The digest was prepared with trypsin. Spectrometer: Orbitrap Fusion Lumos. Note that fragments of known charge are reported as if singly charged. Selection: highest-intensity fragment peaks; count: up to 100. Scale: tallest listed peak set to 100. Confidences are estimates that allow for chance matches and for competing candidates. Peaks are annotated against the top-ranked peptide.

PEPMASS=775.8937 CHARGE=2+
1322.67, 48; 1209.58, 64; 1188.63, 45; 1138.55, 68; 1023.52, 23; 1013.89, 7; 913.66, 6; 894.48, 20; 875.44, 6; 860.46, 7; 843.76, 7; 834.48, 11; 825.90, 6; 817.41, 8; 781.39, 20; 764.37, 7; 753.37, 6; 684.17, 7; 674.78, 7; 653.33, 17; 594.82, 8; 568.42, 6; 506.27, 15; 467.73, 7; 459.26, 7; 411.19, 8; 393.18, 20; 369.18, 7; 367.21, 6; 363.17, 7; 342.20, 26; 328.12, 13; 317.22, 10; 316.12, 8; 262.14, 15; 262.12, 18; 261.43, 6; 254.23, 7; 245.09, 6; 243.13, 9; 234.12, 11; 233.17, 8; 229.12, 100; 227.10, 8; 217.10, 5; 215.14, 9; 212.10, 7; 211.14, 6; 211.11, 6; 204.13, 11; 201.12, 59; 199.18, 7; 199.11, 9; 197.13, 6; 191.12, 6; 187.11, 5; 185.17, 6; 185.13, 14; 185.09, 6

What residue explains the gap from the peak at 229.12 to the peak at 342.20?
Spacing 113.08 -> leucine or isoleucine (L/I), residue mass 113.08.

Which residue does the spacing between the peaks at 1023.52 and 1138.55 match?
The separation is 115.03, consistent with aspartate (D) at residue mass 115.03.

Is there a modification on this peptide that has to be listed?
No modifications to list.

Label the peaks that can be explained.
- y2+ +DK, 262.14
- y3+ +M, 393.18
- y4+ +I, 506.27
- y5+ +F, 653.33
- y6+ +Q, 781.39
- y7+ +L, 894.48
- y8+ +E, 1023.52
- y9+ +D, 1138.55
- y10+ +A, 1209.58
- y11+ +L, 1322.67
- b2+ +VE, 229.12
- b3+ +L, 342.20
- y6-NH3+, 764.37
- b2-H2O+, 211.11
- a2+, 201.12
- int LA, 185.13
- int EL-CO, 215.14
- int EL, 243.13
- int ADE, 316.12

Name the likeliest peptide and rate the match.
VELADELQFIMDK - secure

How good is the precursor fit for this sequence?
Theoretical m/z 775.8922; mass error +2.0 ppm.

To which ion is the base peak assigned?
m/z 229.12 is identified as b2+, representing the first 2 residues (VE), charge 1+.

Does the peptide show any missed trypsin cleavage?
The peptide contains none.

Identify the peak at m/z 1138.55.
At m/z 1138.55: y9+, corresponding to the last 9 residues (DELQFIMDK), charge 1+.